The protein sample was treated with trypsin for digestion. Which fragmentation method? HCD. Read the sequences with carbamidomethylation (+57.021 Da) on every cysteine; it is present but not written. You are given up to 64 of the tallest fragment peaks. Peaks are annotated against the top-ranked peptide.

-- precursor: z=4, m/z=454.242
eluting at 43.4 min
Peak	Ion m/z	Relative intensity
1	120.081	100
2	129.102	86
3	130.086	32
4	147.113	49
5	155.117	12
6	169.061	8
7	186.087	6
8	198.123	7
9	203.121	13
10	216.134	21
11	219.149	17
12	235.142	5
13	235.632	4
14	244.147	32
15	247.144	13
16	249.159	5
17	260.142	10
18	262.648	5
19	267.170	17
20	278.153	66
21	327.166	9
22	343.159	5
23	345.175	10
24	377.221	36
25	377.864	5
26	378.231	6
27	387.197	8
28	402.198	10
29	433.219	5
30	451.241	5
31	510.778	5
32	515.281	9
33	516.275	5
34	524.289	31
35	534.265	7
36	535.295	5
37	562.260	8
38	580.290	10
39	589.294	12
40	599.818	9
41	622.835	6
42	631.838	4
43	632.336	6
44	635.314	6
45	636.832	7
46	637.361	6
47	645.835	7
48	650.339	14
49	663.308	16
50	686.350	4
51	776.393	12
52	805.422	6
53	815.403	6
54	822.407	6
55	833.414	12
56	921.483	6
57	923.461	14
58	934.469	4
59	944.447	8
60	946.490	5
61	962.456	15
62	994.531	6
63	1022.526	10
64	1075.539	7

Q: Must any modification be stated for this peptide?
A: Nope.

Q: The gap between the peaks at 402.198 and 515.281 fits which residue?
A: The peaks are 113.083 apart, matching leucine or isoleucine (L/I) with residue mass 113.084.

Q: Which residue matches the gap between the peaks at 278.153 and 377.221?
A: Subtraction gives 99.068, which matches the residue mass of valine (V) (99.068).

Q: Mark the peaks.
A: 147.113 [y1 +K] | 278.153 [y2 +M] | 377.221 [y3 +V] | 524.289 [y4 +F] | 262.648 [y4^2] | 535.295 [y8^2] | 599.818 [y9^2 +E] | 650.339 [y10^2 +T] | 216.134 [b2 +SK] | 345.175 [b3 +E] | 402.198 [b4 +G] | 515.281 [b5 +L] | 451.241 [b8^2 +TER] | 589.294 [b10^2 +FE] | 645.835 [b11^2 +L] | 129.102 [y1-H2O] | 130.086 [y1-NH3] | 260.142 [y2-H2O] | 198.123 [b2-H2O] | 327.166 [b3-H2O] | 580.290 [b10-H2O^2] | 636.832 [b11-H2O^2] | 219.149 [internal-FV-CO] | 247.144 [internal-FV] | 387.197 [internal-TER] | 433.219 [internal-ERF] | 534.265 [internal-TERF] | 562.260 [internal-ERFE] | 120.081 [Imm-F]

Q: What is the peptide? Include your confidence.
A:
1. SKEGLTERFELFVMK | 0.99

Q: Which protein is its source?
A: Lysine--tRNA ligase (KARS1, Q15046), residues 478 to 492.

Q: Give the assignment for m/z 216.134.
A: That's b2 at m/z 216.134, in other words the first 2 residues (SK), charge 1+.

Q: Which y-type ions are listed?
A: y1, y2, y3, y4, y8, y9 and y10.